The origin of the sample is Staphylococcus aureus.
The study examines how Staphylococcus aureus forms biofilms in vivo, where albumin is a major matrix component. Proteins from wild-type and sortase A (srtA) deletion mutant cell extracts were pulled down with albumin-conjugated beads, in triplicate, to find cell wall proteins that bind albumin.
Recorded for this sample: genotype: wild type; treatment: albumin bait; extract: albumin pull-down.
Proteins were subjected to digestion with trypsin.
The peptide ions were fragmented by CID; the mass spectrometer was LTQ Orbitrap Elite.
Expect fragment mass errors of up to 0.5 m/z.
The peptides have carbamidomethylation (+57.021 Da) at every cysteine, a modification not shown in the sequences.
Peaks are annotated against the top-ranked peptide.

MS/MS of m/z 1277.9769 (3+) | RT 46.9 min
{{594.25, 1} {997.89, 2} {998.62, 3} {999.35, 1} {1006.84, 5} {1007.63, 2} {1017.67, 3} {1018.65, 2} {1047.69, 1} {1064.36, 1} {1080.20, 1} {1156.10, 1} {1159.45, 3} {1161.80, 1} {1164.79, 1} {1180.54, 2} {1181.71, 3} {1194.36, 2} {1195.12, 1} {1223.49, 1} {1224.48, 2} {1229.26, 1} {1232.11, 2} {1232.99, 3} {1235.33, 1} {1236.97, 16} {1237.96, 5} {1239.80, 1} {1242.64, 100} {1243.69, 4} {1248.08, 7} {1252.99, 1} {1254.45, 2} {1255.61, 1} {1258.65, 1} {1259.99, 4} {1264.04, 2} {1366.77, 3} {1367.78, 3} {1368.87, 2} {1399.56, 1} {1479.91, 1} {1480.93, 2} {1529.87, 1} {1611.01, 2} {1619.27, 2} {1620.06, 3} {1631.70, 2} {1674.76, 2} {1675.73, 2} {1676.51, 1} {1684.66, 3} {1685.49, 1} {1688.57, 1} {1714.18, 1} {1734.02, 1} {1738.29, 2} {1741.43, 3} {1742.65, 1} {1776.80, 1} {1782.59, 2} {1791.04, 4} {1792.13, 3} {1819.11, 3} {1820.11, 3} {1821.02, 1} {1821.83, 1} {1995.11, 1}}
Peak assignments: {"1017.67": "y9", "1180.54": "y10", "1366.77": "y12", "1006.84": "y17^2", "1620.06": "y27^2", "1684.66": "y28^2", "1782.59": "y30-H2O^2", "1018.65": "y9 M+1", "1367.78": "y12 M+1"}
Peptide candidates:
- HLVDEP(ox)QNLIKQNCDQFEKLGEYGFQNALIVR (confidence 0.25)
- something else (confidence 0.75)